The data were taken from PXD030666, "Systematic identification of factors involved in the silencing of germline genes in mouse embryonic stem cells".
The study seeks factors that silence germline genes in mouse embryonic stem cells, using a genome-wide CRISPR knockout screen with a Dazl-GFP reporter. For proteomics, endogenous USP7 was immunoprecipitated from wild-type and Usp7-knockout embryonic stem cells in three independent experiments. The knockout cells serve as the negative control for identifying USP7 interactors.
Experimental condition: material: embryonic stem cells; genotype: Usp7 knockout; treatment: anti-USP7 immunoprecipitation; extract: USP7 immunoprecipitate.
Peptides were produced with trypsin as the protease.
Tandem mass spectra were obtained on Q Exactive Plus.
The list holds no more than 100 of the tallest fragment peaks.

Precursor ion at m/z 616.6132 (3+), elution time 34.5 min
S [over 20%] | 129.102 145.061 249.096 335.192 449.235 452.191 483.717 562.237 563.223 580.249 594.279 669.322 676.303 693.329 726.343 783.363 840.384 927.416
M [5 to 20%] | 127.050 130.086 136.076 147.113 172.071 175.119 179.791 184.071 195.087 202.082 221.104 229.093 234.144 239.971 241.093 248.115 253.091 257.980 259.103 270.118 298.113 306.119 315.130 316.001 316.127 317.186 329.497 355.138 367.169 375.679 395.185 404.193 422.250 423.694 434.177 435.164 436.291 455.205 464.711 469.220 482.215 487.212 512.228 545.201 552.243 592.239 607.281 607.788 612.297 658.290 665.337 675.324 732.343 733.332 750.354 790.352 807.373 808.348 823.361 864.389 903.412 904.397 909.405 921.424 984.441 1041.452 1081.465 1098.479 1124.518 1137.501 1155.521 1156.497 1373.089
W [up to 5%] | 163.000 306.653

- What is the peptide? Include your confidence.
  QHGEQLGGGGSGGGGYNTSK (firm, 99%)

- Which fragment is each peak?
  - 840.384: y9+
- 783.363: y8+
- 726.343: y7+
- 563.223: b5-NH3+
- 594.279: y5-H2O+
- 562.237: b5-H2O+
- 449.235: y4+
- 580.249: b5+
- 249.096: b2-NH3+
- 483.717: y11-H2O++
- 693.329: b6+
- 129.102: y1-H2O+
- 669.322: y6+
- 676.303: b6-NH3+
- 452.191: b4+
- 927.416: y10+
- 335.192: y3+
- 145.061: internal GS
- 147.113: y1+
- 435.164: b4-NH3+
- 612.297: y5+
- 234.144: y2+
- 184.071: internal GGS-H2O
- 732.343: b7-H2O+
- 136.076: imm Y
- 202.082: internal GGS
- 750.354: b7+
- 172.071: internal GGG
- 367.169: b7-NH3++
- 921.424: b10+
- 984.441: y11+
- 675.324: b6-H2O+
- 127.050: internal GS-H2O
- 434.177: b4-H2O+
- 733.332: b7-NH3+
- 1041.452: y12+
- 904.397: b10-NH3+
- 1137.501: y14-H2O+
- 807.373: b8+
- 259.103: internal GGGS
- 455.205: y10-H2O++
- 404.193: b8++
- 248.115: b2-H2O+
- 512.228: y12-H2O++
- 1098.479: y13+
- 306.119: b3-NH3+
- 315.130: internal GEQ
- 790.352: b8-NH3+
- 130.086: y1-NH3+
- 823.361: y9-NH3+
- 903.412: b10-H2O+
- 665.337: a6+
- 395.185: b8-H2O++
- 909.405: y10-H2O+
- 229.093: internal GGGG
- 864.389: b9+
- 375.679: b7++
- 1081.465: y13-NH3+
- 317.186: y3-H2O+
- 195.087: internal HG
- 423.694: b9-H2O++
- 306.653: y5++

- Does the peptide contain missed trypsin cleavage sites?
  No missed cleavages.

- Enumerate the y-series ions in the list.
  y1, y2, y3, y4, y5, y6, y7, y8, y9, y10, y11, y12 and y13.

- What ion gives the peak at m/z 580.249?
  The peak at m/z 580.249 comes from b5+, that is, the first 5 residues (QHGEQ), charge 1+.

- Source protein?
  Pumilio homolog 1 (Pum1, Q80U78), residues 88 to 107.